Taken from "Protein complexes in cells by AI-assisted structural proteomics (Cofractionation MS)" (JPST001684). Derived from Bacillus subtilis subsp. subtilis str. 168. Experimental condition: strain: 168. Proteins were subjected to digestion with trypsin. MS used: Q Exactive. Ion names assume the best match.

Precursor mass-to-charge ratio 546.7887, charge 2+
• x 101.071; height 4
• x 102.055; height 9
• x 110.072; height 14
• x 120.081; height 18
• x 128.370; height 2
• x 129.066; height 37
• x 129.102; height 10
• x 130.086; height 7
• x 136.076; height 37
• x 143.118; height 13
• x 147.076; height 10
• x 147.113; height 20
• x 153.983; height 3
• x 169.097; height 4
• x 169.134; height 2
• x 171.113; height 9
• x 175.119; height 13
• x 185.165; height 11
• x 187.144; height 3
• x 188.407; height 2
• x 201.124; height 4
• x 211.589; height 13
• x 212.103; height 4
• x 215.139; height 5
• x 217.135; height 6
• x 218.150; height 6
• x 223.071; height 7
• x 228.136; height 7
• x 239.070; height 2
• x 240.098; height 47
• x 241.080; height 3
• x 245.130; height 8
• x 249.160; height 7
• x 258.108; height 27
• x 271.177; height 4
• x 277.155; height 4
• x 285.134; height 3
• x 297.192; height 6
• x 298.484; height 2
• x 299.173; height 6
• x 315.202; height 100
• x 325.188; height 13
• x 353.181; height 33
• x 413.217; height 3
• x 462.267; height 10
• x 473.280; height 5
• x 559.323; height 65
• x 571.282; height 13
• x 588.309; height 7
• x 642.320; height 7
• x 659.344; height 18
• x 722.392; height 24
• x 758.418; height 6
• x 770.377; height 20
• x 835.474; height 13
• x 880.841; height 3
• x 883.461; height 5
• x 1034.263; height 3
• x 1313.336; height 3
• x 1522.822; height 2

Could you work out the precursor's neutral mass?
1091.563 Da, calculated as (m/z − 1.00728) × 2.

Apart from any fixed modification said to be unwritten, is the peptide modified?
No, there is none to report.

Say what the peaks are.
y1 +K 147.113, y2 +A 218.150, y3 +P 315.202, y4 +F 462.267, y5 +P 559.323, y6 +Y 722.392, y7 +L 835.474, b2 +EQ 258.108, y1-H2O 129.102, y1-NH3 130.086, y2-NH3 201.124, y3-H2O 297.192, b2-H2O 240.098, b2-NH3 241.080, b3-H2O 353.181, a1 102.055, int. PA 169.097, int. PF-CO 217.135, int. PF 245.130, int. LY-CO 249.160, int. LY 277.155, int. PFPA 413.217, Imm-Q 101.071, Imm-F 120.081, Imm-Y 136.076

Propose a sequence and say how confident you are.
1. EQLYPFPAK - very high